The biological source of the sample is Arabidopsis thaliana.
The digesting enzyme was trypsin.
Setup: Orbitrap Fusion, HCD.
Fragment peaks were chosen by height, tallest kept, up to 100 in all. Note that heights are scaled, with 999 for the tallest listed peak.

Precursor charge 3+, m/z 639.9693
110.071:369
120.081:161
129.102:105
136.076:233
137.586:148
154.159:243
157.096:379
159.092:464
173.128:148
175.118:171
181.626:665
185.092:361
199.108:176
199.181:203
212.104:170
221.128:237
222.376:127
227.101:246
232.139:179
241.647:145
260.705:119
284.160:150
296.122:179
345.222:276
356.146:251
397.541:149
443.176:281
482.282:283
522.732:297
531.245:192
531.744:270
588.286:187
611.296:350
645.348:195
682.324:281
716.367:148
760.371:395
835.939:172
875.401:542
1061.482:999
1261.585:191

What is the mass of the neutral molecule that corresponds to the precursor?
Multiplying (m/z − 1.00728) by 3 gives a neutral mass of 1916.886 Da.

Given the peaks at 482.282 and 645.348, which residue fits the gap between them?
The peaks are 163.066 apart, matching tyrosine (Y) with residue mass 163.063.

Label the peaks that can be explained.
175.118 = y1 +R; 232.139 = y2 +G; 345.222 = y3 +L; 482.282 = y4 +H; 241.647 = y4++; 645.348 = y5 +Y; 760.371 = y6 +D; 875.401 = y7 +D; 1061.482 = y8 +W; 531.245 = y8++; 1261.585 = y10 +SI; 185.092 = b2 +SP; 443.176 = b4 +EE; 522.732 = y8-NH3++; 296.122 = b3-H2O; 157.096 = a2; 199.108 = int. PE-CO; 227.101 = int. PE; 356.146 = int. PEE; 110.071 = immonium H; 136.076 = immonium Y; 159.092 = immonium W

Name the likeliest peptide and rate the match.
SPEELTSIWDDYHLGR
Match confidence: 0.99

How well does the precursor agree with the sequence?
That is an error of -2.3 ppm, since the calculated m/z is 639.9708.

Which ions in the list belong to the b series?
b2 and b4.

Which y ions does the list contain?
y1, y2, y3, y4, y5, y6, y7, y8 and y10.